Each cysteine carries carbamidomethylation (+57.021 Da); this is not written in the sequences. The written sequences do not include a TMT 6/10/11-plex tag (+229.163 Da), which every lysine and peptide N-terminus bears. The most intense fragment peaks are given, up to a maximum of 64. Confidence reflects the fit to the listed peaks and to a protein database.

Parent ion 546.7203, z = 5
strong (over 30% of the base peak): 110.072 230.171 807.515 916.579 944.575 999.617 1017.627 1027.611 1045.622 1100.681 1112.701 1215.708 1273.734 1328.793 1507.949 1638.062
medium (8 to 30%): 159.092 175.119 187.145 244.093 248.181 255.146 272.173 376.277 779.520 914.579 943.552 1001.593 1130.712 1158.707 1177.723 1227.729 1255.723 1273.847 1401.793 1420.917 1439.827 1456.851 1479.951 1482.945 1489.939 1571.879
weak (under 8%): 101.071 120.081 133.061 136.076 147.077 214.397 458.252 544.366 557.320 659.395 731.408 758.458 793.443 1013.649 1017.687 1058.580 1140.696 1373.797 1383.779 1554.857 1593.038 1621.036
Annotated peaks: {"175.119": "y1 +R", "272.173": "y2 +P", "458.252": "y3 +W", "557.320": "y4 +V", "914.579": "y5 +K", "1013.649": "y6 +V", "1100.681": "y7 +S", "1215.708": "y8 +D", "1328.793": "y9 +I", "1456.851": "y10 +Q", "1571.879": "y11 +N[Deamidated]", "807.515": "b3 +GYK", "944.575": "b4 +H", "1045.622": "b5 +T", "1158.707": "b6 +L", "1273.734": "b7 +N[Deamidated]", "1401.793": "b8 +Q", "255.146": "y2-NH3", "1439.827": "y10-NH3", "1554.857": "y11-NH3", "1027.611": "b5-H2O", "1140.696": "b6-H2O", "1255.723": "b7-H2O", "1383.779": "b8-H2O", "779.520": "a3", "916.579": "a4", "1017.627": "a5", "1130.712": "a6", "1373.797": "a8", "244.093": "int N[Deamidated]Q", "544.366": "int SVK", "659.395": "int DSVK", "101.071": "Q immonium", "110.072": "H immonium", "136.076": "Y immonium", "159.092": "W immonium", "230.171": "cleaved tag"}
Peptide call: GYKHTLN[Deamidated]QIDSVKVWPR
Match probability: 98%
Mods: deamidation on N7 | Chemical formula: C117[13C]12H204N29[15N]3O32 | Explained intensity: 74% | Cleavages seen: 14 of 16 | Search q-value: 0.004 | Organism: Bos taurus | Neutral mass: 2728.565 Da | Stretches of unproven order: G1-K3

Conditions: The sample was taken from Homo sapiens. The protease used was trypsin. Measured on Q Exactive HF-X. Processing: isotope clusters collapsed and converted to charge 1; other peaks left as measured.